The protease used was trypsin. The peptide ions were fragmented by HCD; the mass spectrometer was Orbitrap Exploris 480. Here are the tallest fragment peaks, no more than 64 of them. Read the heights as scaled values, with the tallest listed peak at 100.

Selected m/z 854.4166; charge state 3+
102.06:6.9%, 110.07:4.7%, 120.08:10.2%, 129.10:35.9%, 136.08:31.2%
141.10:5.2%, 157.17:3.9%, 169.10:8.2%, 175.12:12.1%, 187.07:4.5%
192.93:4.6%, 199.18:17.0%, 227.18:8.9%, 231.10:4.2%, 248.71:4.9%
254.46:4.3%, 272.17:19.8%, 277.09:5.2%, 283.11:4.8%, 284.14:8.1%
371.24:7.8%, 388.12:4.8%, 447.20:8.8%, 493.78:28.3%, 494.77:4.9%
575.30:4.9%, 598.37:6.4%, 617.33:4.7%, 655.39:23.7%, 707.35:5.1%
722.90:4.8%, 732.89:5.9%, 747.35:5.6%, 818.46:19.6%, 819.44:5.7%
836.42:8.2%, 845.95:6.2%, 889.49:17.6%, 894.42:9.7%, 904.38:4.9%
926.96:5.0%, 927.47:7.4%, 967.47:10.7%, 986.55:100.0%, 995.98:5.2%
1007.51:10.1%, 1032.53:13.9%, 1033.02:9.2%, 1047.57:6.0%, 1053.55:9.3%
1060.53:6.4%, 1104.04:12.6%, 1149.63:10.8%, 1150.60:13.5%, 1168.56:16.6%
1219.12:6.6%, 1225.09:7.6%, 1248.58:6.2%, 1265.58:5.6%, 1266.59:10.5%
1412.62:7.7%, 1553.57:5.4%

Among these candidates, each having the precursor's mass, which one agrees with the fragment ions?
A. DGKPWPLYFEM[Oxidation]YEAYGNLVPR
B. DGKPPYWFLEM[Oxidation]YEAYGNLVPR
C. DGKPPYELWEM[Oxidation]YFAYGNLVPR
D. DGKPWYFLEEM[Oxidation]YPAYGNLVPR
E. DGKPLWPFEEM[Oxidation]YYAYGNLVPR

Answer D: DGKPWYFLEEM[Oxidation]YPAYGNLVPR.

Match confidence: high
Peak assignments:
  102.06 E immonium
  120.08 F immonium
  136.08 Y immonium
  141.10 int. PA-CO
  169.10 int. PA
  175.12 y1
  272.17 y2
  277.09 int. EM[Oxidation]
  284.14 int. PW
  371.24 y3
  447.20 int. PWY
  493.78 y9^2
  575.30 y10^2
  598.37 y5
  655.39 y6
  747.35 b6
  818.46 y7
  889.49 y8
  894.42 b7
  986.55 y9
  1007.51 b8
  1248.58 b10-NH3
  1265.58 b10
  1412.62 b11